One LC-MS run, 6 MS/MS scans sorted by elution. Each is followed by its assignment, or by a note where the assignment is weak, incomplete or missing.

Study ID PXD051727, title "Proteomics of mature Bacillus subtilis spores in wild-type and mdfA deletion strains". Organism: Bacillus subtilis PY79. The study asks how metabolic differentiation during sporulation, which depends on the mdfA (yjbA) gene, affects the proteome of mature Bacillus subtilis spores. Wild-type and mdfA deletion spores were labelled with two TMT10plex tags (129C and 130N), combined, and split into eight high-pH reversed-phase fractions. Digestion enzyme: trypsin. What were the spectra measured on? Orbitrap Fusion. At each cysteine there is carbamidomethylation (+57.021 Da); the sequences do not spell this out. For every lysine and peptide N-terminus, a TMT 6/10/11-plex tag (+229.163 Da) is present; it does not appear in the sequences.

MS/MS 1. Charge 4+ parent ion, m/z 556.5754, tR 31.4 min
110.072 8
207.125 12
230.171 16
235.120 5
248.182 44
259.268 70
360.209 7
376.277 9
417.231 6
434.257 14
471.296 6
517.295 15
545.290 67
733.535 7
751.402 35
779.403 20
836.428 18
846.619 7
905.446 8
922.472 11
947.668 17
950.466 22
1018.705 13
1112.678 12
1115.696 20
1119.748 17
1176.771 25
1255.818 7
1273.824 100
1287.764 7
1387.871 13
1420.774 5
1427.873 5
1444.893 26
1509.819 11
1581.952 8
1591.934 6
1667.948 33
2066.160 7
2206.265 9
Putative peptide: unknown

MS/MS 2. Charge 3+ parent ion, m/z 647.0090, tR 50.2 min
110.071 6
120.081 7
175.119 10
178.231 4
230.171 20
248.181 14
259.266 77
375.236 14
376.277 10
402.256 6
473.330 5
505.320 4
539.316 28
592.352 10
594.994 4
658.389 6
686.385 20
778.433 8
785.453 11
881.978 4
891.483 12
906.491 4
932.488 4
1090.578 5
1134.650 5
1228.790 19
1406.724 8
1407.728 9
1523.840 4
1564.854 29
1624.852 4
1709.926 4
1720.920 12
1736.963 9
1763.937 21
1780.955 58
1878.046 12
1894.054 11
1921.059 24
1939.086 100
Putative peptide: TAHFVM[+15.9949]TGAWSEK
Certainty: 99%
Precursor mass error: -1.2 ppm
Protein: Phosphoserine aminotransferase (serC, P80862)
Order taken from the database: T1-A2, G8-A9
Ion assignments: y(1) = 376.277; y(2) = 505.320; y(3) = 592.352; y(4) = 778.433; y(6) = 906.491; b(2) = 402.256; b(3) = 539.316; b(4) = 686.385; b(5) = 785.453; b(6) = 932.488; y(8)-CH4SO = 1090.578; a(4) = 658.389; Imm-H = 110.071; Imm-F = 120.081; cleaved tag = 230.171

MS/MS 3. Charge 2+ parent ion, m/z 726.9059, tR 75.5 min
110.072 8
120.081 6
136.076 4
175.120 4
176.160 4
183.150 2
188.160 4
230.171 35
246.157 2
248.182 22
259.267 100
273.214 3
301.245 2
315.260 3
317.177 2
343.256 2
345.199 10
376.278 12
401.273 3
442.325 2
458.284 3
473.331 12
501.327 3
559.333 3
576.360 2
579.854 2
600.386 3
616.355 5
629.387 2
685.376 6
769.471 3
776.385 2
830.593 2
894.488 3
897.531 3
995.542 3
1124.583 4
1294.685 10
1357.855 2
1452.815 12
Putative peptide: VETPLQAYFR
Certainty: 90%
Precursor mass error: -0.2 ppm
Protein: Iron-sulfur cluster assembly protein SufB (sufB, O32162)
Order taken from the database: P4-L5, A7-F9
Ion assignments: y(1) = 175.120; y(7) = 894.488; y(8) = 995.542; y(9) = 1124.583; b(2) = 458.284; b(3) = 559.333; b(5) = 769.471; b(6) = 897.531; a(1) = 301.245; precursor = 1452.815; Imm-F = 120.081; Imm-Y = 136.076; cleaved tag = 230.171

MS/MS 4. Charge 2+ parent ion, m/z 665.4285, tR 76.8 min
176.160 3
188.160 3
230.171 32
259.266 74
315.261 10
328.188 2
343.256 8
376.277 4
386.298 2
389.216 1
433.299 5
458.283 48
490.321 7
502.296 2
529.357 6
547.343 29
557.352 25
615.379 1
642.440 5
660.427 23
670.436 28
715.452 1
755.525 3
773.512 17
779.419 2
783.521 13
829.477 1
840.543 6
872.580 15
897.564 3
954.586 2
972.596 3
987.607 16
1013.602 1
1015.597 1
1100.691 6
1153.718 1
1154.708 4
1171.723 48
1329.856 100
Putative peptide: IDVLLGGGK
Certainty: 99%
Precursor mass error: -0.7 ppm
Order taken from the database: none
Ion assignments: y(1) = 376.277; y(2) = 433.299; y(3) = 490.321; y(4) = 547.343; y(5) = 660.427; y(6) = 773.512; y(7) = 872.580; y(8) = 987.607; b(1) = 343.256; b(2) = 458.283; b(3) = 557.352; b(4) = 670.436; b(5) = 783.521; b(6) = 840.543; b(7) = 897.564; b(8) = 954.586; a(1) = 315.261; a(3) = 529.357; a(4) = 642.440; a(5) = 755.525; precursor = 1329.856; DVL internal = 328.188; cleaved tag = 230.171

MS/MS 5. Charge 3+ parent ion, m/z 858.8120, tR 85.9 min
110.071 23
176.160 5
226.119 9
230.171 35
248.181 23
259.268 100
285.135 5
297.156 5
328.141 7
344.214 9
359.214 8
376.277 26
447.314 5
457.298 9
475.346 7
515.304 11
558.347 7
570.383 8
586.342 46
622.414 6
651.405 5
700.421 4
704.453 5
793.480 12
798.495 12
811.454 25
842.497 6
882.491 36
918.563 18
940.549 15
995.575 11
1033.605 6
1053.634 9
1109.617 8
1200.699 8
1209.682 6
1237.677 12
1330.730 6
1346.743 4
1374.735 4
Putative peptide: EVGAPQAINQHFLFGNFVK
Certainty: 99%
Precursor mass error: -0.7 ppm
Protein: 2-succinyl-5-enolpyruvyl-6-hydroxy-3-cyclohexene-1-carboxylate synthase (menD, P23970)
Order taken from the database: V2-G3, P5-Q6, G15-N16
Ion assignments: y(1) = 376.277; y(2) = 475.346; y(3) = 622.414; y(5) = 793.480; y(6) = 940.549; y(7) = 1053.634; y(8) = 1200.699; b(1) = 359.214; b(3) = 515.304; b(4) = 586.342; b(6) = 811.454; b(7) = 882.491; b(8) = 995.575; b(9) = 1109.617; b(10) = 1237.677; b(11) = 1374.735; a(4) = 558.347; a(10) = 1209.682; a(11) = 1346.743; PQ internal = 226.119; HF internal = 285.135; APQ internal = 297.156; Imm-H = 110.071; cleaved tag = 230.171
Likely also present: NIILDPGIGFAK (2+, m/z 858.53): y(2) = 447.314; b(2) = 457.298; b(3) = 570.383; y(4) = 651.405; b(5) = 798.495; y(7) = 918.563

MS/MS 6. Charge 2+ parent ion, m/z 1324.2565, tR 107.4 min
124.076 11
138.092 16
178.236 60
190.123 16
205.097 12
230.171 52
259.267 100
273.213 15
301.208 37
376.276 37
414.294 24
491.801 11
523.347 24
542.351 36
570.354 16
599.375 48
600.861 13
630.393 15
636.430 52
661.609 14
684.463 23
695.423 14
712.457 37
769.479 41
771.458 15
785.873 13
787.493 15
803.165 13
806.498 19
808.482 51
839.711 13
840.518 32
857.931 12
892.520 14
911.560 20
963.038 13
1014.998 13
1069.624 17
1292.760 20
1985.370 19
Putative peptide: ALQGIGAAGTGPIAM[+15.9949]ALTGDLFK
Certainty: 90%
Precursor mass error: +6.2 ppm
Protein: Uncharacterized MFS-type transporter YitG (yitG, Q796Q1)
Order taken from the database: G9-T10, G11-T18, G19-D20
Ion assignments: y(1) = 376.276; y(2) = 523.347; y(3) = 636.430; y(5) = 808.482; b(1) = 301.208; b(2) = 414.294; b(3) = 542.351; b(4) = 599.375; b(5) = 712.457; b(6) = 769.479; b(7) = 840.518; b(8) = 911.560; b(10) = 1069.624; a(1) = 273.213; a(5) = 684.463; cleaved tag = 230.171